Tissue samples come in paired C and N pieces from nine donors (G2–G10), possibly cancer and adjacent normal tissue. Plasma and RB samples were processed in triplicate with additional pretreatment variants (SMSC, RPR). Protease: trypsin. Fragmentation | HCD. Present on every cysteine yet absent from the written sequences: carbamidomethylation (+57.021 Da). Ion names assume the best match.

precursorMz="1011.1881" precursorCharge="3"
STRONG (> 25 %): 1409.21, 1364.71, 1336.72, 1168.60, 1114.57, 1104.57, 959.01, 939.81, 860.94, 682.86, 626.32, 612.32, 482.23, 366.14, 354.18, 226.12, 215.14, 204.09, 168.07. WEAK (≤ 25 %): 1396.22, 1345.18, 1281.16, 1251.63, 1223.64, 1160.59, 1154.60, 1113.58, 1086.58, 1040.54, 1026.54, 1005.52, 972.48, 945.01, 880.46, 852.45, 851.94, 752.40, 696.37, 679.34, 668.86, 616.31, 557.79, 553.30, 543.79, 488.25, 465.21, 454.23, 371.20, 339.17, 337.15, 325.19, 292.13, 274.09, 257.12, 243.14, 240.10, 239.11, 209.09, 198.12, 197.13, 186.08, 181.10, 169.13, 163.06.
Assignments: 215.14 = y2+ +PV, 696.37 = y6+, 752.40 = b6+, 880.46 = b7+ +Q, 1114.57 = b9+ +PH, 557.79 = b9++, 1251.63 = b10+ +H, 626.32 = b10++, 1364.71 = b11+ +I, 682.86 = b11++, 860.94 = b15++, 959.01 = b17++ +PV, 1040.54 = b18++ +Y, 1104.57 = b19++ +Q, 1168.60 = b20++ +Q, 1281.16 = b22++ +PQ, 1345.18 = b23++ +Q, 1409.21 = b24++ +Q, 197.13 = y2-H2O+, 325.19 = y3-H2O+, 454.23 = y4-NH3+, 679.34 = y6-NH3+, 851.94 = b15-H2O++, 1086.58 = a9+, 1223.64 = a10+, 1336.72 = a11+, 1005.52 = precursor-NH3+++, 198.12 = internal QP-CO, 226.12 = internal QP, 257.12 = internal QQ, 292.13 = internal YQ, 354.18 = internal QQP, 482.23 = internal QQQP, 488.25 = internal PVYQ, 553.30 = internal PTSAPV, 616.31 = internal PVYQQ, 852.45 = b15-H2O++ 13C
Best match: RPLEQQQPHHIPTSAPVYQQPQQQPV (confidence 0.99)
Calculated mass: 3030.5424 Da | Mass error: +0.0 ppm | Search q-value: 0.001 | Observed mass: 3030.542 Da | Specificity: one end was not made by the enzyme